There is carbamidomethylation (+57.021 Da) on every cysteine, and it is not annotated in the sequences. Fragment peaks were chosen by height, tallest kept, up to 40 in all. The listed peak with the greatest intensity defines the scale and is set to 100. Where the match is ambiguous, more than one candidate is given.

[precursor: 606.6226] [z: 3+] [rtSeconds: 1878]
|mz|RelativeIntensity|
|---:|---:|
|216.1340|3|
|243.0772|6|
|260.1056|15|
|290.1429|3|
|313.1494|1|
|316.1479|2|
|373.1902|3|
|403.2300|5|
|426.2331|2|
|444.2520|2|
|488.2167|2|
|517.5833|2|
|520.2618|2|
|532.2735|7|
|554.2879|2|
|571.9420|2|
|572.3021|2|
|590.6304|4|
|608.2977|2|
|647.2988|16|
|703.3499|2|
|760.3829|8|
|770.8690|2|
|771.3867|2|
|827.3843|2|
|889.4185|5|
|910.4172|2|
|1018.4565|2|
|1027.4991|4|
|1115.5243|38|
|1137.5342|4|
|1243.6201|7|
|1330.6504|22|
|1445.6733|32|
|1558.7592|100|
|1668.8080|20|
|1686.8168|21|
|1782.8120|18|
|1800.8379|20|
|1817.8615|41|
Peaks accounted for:
- 290.1429: y2 +DR
- 403.2300: y3 +I
- 532.2735: y4 +E
- 647.2988: y5 +D
- 760.3829: y6 +L
- 889.4185: y7 +E
- 1018.4565: y8 +E
- 1115.5243: y9 +P
- 1243.6201: y10 +K
- 1330.6504: y11 +S
- 1445.6733: y12 +D
- 1558.7592: y13 +I
- 1686.8168: y14 +Q
- 260.1056: b2 +MQ
- 373.1902: b3 +I
- 488.2167: b4 +D
- 703.3499: b6 +SK
- 770.8690: y13-18^2
- 1668.8080: y14-18
- 243.0772: b2-17
- 1817.8615: precursor
- 216.1340: internal-SK
- 316.1479: internal-IDS
ID: MQIDSKPEELDEIDR
ID confidence: 0.99
Other candidates: none
Mods: none | Monoisotopic mass: 1816.8513 Da | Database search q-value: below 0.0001 | Protein match: Chaperone protein ClpB (clpB, Q9A9T4) | Protein positions: 403-417 | Taxon: Caulobacter vibrioides | Observed mass: 1816.846 Da

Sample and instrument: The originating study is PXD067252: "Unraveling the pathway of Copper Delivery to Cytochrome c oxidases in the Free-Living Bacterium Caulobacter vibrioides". The sample derives from Caulobacter vibrioides NA1000. Sample conditions: strain: NA1000; material: whole cells. Proteolytic enzyme: trypsin. Run on timsTOF Pro.